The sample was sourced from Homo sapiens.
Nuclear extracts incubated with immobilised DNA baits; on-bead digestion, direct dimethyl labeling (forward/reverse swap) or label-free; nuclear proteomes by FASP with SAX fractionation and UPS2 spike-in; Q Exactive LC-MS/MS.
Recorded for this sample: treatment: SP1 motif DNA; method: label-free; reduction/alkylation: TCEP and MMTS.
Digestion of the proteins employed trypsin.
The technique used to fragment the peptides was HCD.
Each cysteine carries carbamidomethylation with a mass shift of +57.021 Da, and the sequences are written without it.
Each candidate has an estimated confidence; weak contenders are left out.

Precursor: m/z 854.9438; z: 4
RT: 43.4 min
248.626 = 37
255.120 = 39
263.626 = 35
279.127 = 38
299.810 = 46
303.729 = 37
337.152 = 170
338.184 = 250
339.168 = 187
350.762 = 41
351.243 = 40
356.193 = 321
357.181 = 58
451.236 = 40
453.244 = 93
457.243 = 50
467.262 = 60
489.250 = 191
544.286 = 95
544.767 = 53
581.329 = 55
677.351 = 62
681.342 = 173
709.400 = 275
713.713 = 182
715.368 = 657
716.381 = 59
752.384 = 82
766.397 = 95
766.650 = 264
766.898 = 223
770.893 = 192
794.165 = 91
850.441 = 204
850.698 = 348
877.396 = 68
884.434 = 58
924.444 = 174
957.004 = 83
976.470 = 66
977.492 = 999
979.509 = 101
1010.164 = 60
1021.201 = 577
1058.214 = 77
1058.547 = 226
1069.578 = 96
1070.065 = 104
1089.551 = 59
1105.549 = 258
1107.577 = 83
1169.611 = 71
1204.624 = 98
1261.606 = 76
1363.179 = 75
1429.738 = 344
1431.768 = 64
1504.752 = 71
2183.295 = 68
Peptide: QVQPQLQQEAEPQKQVQPQVQPQAHSQGPR (prob. 0.90)
Modifications: none
Elemental formula: C145H234N48O48
Matched intensity: 68%
Protein: Cip1-interacting zinc finger protein (CIZ1, Q9ULV3)
Protein's organism: Homo sapiens
Neutral mass: 3415.746 Da
Marked peaks:
mz,ion
338.184,b3-H2O
339.168,b3-NH3
356.193,b3
453.244,b4
457.243,y4
467.262,QPQL internal
489.250,y9++
544.286,y5
544.767,y10-NH3++
677.351,b6-NH3
681.342,y6
709.400,PQKQVQ internal
715.368,y13++
752.384,y7
770.893,y14-NH3++
850.441,p-H2O++++
850.698,p-NH3++++
884.434,y16-NH3++
957.004,y17++
977.492,y9
1021.201,y27+++
1069.578,y19++
1105.549,y10
1169.611,y21++
1204.624,y11
1261.606,b11-H2O
1429.738,y13
1504.752,b13